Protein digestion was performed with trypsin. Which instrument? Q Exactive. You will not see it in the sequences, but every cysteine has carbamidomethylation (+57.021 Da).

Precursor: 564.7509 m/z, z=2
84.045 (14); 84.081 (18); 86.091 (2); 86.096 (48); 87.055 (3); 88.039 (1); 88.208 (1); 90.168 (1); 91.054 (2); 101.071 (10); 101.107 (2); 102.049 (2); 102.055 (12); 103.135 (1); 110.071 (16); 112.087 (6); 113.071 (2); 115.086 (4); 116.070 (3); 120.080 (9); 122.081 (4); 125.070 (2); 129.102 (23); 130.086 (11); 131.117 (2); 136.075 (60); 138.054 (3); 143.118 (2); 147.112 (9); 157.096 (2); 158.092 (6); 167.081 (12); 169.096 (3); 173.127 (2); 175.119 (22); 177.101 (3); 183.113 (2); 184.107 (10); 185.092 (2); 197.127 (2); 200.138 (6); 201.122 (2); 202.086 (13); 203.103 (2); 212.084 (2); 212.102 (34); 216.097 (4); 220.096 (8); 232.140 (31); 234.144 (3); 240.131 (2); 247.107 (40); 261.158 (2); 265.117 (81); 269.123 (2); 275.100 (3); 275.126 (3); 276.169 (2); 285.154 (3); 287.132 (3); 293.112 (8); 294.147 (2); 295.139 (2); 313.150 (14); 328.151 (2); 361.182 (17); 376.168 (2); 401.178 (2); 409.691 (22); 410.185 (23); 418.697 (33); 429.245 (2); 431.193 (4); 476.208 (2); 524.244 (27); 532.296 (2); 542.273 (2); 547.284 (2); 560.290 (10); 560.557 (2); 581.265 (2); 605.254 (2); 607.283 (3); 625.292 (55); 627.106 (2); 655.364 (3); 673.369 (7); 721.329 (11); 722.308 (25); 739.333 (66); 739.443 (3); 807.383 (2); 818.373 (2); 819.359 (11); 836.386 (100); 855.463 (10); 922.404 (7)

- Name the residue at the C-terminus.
  Arginine [R].

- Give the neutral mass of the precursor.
  Applying (m/z − 1.00728) × 2 yields 1127.487 Da.

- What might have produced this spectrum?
  EYPNTYEGR [0.99]

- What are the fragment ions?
  836.39 = y7 | 265.12 = a2 | 739.33 = y6 | 136.08 = immonium Y | 625.29 = y5 | 212.10 = int PN | 418.70 = y7^2+ | 232.14 = y2 | 524.24 = y4 | 722.31 = y6-NH3 | 410.19 = y7-NH3^2+ | 409.69 = y7-H2O^2+ | 175.12 = y1 | 361.18 = y3 | 313.15 = y5^2+ | 84.05 = immonium E-H2O | 102.06 = a1 | 721.33 = y6-H2O | 819.36 = y7-NH3 | 184.11 = int PN-CO | 293.11 = b2 | 112.09 = immonium R-NH3 | 158.09 = y1-NH3 | 216.10 = int NT | 87.06 = immonium N | 275.10 = b2-H2O | 607.28 = y5-H2O | 818.37 = y7-H2O | 605.25 = b5

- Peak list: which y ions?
  y1, y2, y3, y4, y5, y6 and y7.